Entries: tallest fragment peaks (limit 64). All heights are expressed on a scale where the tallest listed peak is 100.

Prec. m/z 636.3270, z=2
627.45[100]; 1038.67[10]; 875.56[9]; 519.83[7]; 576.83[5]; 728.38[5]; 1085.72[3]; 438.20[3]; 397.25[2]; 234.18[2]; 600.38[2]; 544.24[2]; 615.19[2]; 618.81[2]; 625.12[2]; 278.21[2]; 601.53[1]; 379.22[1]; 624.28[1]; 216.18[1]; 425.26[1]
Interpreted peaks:
234.18 y2 +NT
397.25 y3 +Y
600.38 b3 +[TMT6plex]-EIQ
728.38 b4 +Q
875.56 b5 +F
1038.67 b6 +Y
216.18 y2-H2O
379.22 y3-H2O
627.45 p-H2O 2+
Putative IDs:
  [TMT6plex]-EIQQFYNT [99%]
Mods: a TMT 6/10/11-plex tag on the N-terminus; Theoretical neutral mass: 1270.6397 Da; Precursor mass error: -0.2 ppm; Bonds covered: 4 of 7; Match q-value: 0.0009; Organism: Paratrimastix pyriformis; Observed mass: 1270.639 Da; Cleavage: one end was not made by the enzyme

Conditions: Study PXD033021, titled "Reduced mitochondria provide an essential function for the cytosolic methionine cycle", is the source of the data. Material from Paratrimastix pyriformis was analysed. Sample conditions: material: cells; tmt channels: differential centrifugation subcellular fractions (LOPIT). Digested with trypsin. MS/MS on Orbitrap Fusion, fragmentation by CID. Fragment m/z values are accurate only to about 0.5.